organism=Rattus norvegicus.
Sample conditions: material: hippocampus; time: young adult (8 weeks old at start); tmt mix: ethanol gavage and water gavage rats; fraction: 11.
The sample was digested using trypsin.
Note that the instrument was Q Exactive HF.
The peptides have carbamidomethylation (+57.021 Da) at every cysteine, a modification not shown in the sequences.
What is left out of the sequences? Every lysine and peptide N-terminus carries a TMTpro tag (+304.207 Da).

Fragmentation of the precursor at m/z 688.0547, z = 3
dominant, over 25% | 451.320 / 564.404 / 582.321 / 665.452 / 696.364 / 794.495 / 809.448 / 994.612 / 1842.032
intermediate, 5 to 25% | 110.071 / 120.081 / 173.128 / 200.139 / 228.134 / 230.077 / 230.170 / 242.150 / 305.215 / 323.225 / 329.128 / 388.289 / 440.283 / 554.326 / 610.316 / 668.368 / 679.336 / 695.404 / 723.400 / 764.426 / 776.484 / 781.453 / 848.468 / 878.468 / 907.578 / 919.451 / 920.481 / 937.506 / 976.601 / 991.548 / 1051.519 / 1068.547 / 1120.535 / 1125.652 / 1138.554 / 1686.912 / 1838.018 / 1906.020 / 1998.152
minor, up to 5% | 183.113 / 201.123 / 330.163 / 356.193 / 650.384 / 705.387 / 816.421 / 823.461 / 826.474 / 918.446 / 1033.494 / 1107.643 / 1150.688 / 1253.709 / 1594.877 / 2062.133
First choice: NYNLQMSLETLK, probability 99%
Chemical formula: C79[13C]14H154N18[15N]4O27S
Calculated mass: 2061.1426 Da
Matched intensity: 73%
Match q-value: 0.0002
Protein match: Ryanodine receptor 2 (Ryr2, B0LPN4)
Location: 923-934
Protein's organism: Rattus norvegicus
Order not shown by the fragments: N1-Y2
Fragment annotation: int. SL-28 173.128 | int. SL-18 183.113 | int. NL-28 200.139 | int. SL 201.123 | int. NL 228.134 | int. LQ 242.150 | tag ion 305.215 | int. SLE 330.163 | int. NLQ 356.193 | y1 451.320 | a2 554.326 | y2 564.404 | b2 582.321 | y3 665.452 | a3 668.368 | b3-17 679.336 | b3 696.364 | y4-18 776.484 | a4 781.453 | y4 794.495 | b4 809.448 | y5 907.578 | b5-17 920.481 | b5 937.506 | y6-18 976.601 | y6 994.612 | b6-17 1051.519 | b6 1068.547 | y7-18 1107.643 | y7 1125.652 | b7-17 1138.554 | y8 1253.709